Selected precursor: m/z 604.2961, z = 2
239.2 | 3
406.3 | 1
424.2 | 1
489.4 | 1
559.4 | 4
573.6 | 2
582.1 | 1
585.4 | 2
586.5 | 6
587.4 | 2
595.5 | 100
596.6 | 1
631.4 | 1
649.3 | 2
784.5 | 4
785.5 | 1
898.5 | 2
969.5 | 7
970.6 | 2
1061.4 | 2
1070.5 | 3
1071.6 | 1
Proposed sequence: HTANPQPWEK
How sure: 99%
PTMs: none
Theoretical neutral mass: 1206.5782 Da
Mass error: -0.4 ppm
Backbone bonds with an ion: 4 of 9
Ions assigned:
* 559.4 = y4
* 784.5 = y6
* 969.5 = y8
* 1070.5 = y9
* 239.2 = b2
* 424.2 = b4
* 649.3 = b6
* 631.4 = b6-18
* 595.5 = p-18^2+
* 785.5 = y6 isotope
* 970.6 = y8 isotope
* 1071.6 = y9 isotope

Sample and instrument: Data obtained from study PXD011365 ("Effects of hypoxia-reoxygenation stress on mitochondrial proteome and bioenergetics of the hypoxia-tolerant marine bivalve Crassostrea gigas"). Origin (species): Magallana gigas. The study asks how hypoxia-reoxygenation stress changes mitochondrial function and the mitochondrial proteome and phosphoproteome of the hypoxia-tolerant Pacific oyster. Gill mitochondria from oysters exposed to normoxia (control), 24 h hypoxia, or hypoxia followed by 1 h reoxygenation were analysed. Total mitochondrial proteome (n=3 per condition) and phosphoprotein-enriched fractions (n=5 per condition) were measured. The sample: material: gill mitochondria. Proteins were cut into peptides with trypsin. Precursor fragmentation: CID. The fragment scans are low resolution (about ±0.5 m/z).